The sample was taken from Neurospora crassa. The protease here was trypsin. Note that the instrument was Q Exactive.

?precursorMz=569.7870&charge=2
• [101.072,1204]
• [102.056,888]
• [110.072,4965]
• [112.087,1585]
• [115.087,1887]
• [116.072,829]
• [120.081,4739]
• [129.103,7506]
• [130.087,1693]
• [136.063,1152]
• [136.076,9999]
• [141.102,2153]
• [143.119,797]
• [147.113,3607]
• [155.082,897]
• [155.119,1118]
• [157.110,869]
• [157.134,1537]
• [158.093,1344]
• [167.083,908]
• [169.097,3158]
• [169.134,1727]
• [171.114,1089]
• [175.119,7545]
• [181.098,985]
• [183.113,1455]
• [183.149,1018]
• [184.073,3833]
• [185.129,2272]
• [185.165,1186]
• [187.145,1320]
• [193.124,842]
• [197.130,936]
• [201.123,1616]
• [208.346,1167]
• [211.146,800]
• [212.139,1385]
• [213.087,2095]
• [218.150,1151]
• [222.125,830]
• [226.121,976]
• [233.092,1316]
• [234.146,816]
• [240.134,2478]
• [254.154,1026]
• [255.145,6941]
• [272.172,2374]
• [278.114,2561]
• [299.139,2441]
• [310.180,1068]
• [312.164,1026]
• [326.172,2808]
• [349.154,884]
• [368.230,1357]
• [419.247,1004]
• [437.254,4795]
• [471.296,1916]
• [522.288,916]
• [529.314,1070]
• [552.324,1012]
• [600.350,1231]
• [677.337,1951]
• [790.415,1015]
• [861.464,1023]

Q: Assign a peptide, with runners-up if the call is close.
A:
- YNALNGSMIR (confident, 99%)

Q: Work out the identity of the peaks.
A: 175.12 [y1], 419.25 [y3], 677.34 [y6], 790.42 [y7], 861.46 [y8], 278.11 [b2], 349.15 [b3], 157.11 [y1-H2O], 158.09 [y1-NH3], 112.09 [immonium R-NH3], 136.08 [immonium Y]

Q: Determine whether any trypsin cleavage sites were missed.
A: None present.

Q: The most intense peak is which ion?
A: At m/z 136.076: immonium Y, corresponding to the immonium ion of tyrosine.

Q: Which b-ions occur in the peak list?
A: b2 and b3.